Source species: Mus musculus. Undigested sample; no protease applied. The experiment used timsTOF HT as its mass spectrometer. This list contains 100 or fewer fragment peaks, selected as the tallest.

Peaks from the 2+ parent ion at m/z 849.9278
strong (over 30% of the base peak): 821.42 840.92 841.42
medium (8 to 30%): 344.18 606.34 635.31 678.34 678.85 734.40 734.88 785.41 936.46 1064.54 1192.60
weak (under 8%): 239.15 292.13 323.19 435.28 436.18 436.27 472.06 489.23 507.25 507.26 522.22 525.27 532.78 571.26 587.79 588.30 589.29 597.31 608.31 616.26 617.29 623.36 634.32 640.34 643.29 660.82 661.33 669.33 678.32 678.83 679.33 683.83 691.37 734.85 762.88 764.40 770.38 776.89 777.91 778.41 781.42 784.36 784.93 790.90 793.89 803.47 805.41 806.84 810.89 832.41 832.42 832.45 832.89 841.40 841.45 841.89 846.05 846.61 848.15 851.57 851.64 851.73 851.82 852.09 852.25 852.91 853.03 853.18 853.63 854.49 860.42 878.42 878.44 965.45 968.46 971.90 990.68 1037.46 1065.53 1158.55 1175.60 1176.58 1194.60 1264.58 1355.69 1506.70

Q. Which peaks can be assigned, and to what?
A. int. YQ at 292.13; b3 at 344.18; y3 at 435.28; b4-H2O at 489.23; b4 at 507.25; y9^2+ at 532.78; y10-H2O^2+ at 587.79; y10-NH3^2+ at 588.30; y5 at 606.34; b5-H2O at 617.29; b5 at 635.31; y11-H2O^2+ at 669.33; y11^2+ at 678.34; y6 at 734.40; y12^2+ at 734.88; b13^2+ at 762.88; y13-NH3^2+ at 776.89; y13^2+ at 785.41; y7 at 821.42; precursor-H2O^2+ at 840.92; precursor-NH3^2+ at 841.42; b7-H2O at 860.42; b7 at 878.42; y8 at 936.46; b8 at 965.45; y9 at 1064.54; y10-NH3 at 1175.60; y10 at 1192.60; b11 at 1264.58; y11 at 1355.69; b13-H2O at 1506.70

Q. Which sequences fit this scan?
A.
1. ETLYQKDSQGNLFR, probability 99%

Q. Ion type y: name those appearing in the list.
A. y3, y5, y6, y7, y8, y9, y10, y11, y12 and y13.

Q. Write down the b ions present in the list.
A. b3, b4, b5, b7, b8, b11 and b13.

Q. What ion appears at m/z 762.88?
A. The peak at m/z 762.88 is assigned to b13^2+, which represents the first 13 residues (ETLYQKDSQGNLF), charge 2+.